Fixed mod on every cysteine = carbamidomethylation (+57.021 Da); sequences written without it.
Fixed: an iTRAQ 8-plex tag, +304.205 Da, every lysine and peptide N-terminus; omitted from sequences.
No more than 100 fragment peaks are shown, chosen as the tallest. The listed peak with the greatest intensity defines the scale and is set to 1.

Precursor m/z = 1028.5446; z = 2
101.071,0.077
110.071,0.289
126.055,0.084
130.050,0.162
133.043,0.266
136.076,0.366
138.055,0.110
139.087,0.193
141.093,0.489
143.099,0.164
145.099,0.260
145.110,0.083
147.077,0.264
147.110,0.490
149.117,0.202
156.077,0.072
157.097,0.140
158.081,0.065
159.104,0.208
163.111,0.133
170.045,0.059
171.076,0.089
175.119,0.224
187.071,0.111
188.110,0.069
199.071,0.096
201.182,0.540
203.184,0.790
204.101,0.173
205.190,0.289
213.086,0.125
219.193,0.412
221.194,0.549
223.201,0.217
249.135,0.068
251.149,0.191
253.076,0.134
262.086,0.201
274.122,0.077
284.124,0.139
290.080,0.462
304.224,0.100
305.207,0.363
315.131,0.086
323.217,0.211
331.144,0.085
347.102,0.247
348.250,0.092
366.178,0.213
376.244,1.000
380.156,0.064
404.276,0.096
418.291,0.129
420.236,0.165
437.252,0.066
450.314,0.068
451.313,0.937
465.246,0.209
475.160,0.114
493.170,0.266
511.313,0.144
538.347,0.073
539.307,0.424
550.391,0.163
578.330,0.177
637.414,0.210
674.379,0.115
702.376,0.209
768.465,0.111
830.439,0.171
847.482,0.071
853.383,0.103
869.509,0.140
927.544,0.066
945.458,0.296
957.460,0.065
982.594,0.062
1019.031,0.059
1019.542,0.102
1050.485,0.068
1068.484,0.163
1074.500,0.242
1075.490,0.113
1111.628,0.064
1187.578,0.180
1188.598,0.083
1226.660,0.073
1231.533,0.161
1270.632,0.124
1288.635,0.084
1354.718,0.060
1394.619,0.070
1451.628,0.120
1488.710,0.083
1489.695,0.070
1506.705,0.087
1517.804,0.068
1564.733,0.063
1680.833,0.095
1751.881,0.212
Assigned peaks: Imm-Q at 101.071 | Imm-Y at 136.076 | a1 at 348.250 | b1 at 376.244 | y1 at 451.313 | a2 at 511.313 | b2 at 539.307 | y2 at 550.391 | y3 at 637.414 | a3 at 674.379 | b3 at 702.376 | y4 at 768.465 | b4 at 830.439 | y5 at 869.509 | b5 at 945.458 | y6 at 982.594 | precursor-H2O^2 at 1019.542 | b6 at 1074.500 | y7 at 1111.628 | b7 at 1187.578 | y8 at 1226.660 | b8-H2O at 1270.632 | b8 at 1288.635 | y9 at 1354.718 | b10-H2O at 1488.710 | b10-NH3 at 1489.695 | b10 at 1506.705 | y10 at 1517.804 | y11 at 1680.833
Rank 1: AYYQDELTMSVK - 99%
Monoisotopic mass: 2055.0808 Da
Bond coverage: 11 of 11
Measured neutral mass: 2055.075 Da
Termini: one end was not made by the enzyme

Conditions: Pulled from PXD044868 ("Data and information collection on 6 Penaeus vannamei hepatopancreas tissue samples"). The sample is from Penaeus vannamei. Recorded for this sample: material: hepatopancreas; treatment: white spot syndrome virus infection; time: 12 h post infection. The digest was prepared with trypsin. Instrument | Q Exactive HF.